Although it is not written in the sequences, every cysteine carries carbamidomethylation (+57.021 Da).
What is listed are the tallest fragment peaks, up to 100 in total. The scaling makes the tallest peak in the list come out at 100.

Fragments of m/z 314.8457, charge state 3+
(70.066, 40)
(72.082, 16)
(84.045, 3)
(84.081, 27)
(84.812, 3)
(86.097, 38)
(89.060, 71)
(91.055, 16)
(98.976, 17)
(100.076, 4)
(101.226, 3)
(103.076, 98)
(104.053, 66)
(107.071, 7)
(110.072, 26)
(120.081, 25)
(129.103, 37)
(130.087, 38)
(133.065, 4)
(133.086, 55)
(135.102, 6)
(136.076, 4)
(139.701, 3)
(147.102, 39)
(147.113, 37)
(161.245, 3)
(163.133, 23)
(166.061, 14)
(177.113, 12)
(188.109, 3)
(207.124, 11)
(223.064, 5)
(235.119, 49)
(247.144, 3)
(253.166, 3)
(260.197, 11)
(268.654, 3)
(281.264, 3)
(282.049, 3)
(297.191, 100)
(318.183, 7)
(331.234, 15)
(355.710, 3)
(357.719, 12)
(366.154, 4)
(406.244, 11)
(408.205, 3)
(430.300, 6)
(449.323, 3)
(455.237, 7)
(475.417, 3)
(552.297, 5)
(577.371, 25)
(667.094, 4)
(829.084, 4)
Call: MPHFVALK
Certainty: 99%
Next best: nothing close
Mods: none; Calculated mass: 941.5157 Da; Precursor error: -0.4 ppm; Share of listed intensity explained: 43%; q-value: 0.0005; Protein's organism: Helicobacter pylori; Order not fixed by the main ion series: none
Interpreted peaks: 70.066 Imm-P, 72.082 Imm-V, 84.081 Imm-K-NH3, 86.097 Imm-L/I, 104.053 Imm-M, 110.072 Imm-H, 120.081 Imm-F, 129.103 y1-H2O, 130.087 y1-NH3, 147.113 y1, 260.197 y2, 318.183 FVA internal, 331.234 y3, 357.719 y6²⁺, 366.154 b3, 406.244 y7²⁺, 430.300 y4, 455.237 HFVA internal, 552.297 PHFVA internal, 577.371 y5

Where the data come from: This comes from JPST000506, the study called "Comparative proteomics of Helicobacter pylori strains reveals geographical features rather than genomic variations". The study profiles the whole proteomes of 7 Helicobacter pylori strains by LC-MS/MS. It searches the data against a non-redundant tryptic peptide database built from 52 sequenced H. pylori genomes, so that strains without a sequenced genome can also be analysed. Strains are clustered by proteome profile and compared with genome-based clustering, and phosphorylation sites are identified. The protease used was trypsin.